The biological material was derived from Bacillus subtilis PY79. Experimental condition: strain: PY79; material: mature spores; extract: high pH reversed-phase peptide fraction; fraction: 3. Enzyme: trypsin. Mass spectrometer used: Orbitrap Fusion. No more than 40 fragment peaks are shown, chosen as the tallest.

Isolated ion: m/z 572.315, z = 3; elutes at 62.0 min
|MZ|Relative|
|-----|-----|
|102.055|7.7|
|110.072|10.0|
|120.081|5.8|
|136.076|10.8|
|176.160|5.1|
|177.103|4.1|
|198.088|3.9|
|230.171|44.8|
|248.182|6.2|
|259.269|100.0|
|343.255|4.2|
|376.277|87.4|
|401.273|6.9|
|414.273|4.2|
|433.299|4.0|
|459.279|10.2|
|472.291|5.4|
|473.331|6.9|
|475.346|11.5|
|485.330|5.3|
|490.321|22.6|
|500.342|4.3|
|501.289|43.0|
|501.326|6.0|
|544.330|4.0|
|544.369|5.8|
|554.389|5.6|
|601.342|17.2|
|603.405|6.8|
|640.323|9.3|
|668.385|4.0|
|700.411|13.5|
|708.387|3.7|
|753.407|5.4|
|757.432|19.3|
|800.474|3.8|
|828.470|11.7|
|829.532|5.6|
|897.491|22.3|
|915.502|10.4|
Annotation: [(376.277, "y1"), (490.321, "y2"), (603.405, "y3"), (640.323, "b6"), (753.407, "b7"), (102.055, "imm. E"), (110.072, "imm. H"), (120.081, "imm. F"), (230.171, "cleaved tag")]
Leading candidate: IGHFANIEETLNK[TMT6plex]
Assignment confidence: 80%
Runners-up: none found